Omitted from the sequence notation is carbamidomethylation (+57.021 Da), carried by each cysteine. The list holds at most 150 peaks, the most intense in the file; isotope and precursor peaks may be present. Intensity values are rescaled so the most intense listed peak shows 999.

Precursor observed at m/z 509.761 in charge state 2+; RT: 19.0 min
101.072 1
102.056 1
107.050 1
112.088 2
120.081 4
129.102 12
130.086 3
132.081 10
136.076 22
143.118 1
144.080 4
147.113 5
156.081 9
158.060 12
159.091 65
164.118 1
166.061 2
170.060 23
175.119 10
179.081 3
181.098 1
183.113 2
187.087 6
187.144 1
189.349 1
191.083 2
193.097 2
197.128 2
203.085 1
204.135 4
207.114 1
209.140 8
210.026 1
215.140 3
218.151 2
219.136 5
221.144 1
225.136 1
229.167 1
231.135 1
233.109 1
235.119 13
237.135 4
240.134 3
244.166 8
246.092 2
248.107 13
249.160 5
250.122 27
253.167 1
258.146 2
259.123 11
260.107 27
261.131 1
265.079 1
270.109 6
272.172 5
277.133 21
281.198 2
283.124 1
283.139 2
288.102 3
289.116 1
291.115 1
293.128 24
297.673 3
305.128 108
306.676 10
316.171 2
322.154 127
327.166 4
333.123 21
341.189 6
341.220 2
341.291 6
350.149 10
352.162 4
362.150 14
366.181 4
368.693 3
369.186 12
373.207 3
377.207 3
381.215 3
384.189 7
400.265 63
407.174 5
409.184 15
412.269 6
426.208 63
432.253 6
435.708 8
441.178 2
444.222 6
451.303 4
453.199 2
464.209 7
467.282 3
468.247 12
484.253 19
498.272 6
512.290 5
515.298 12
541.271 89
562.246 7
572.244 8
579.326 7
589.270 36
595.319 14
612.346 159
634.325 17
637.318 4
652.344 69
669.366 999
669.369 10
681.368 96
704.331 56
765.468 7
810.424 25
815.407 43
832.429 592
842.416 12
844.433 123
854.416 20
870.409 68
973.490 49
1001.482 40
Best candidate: WYGPSRPR - very likely, 90%
Monoisotopic mass: 1017.5144 Da | Intensity explained: 60% | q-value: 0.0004 | From protein: Chlorophyll a-b binding protein, chloroplastic (CHLRE_02g110750v5, A0A2K3E2Y8) | Location: 166-173 | Species: Chlamydomonas reinhardtii
Assigned peaks: Imm-Y (136.076), Imm-W (159.091), y(1) (175.119), y(2) (272.172), y(5)-H2O^2 (297.673), y(5)^2 (306.676), a(2) (322.154), PSR internal (341.189), b(2) (350.149), y(4)-NH3 (498.272), y(4) (515.298), y(5)-NH3 (595.319), y(5) (612.346), y(6)-NH3 (652.344), y(6) (669.366), y(7)-NH3 (815.407), y(7) (832.429)

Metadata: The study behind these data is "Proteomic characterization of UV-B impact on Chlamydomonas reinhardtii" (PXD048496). Species of origin: Chlamydomonas reinhardtii. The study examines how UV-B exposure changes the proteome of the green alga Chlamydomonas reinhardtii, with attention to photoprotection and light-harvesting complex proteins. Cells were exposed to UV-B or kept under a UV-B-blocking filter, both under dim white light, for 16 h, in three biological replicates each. Proteins were subjected to digestion with trypsin. Measurements were performed with Q Exactive HF as the instrument.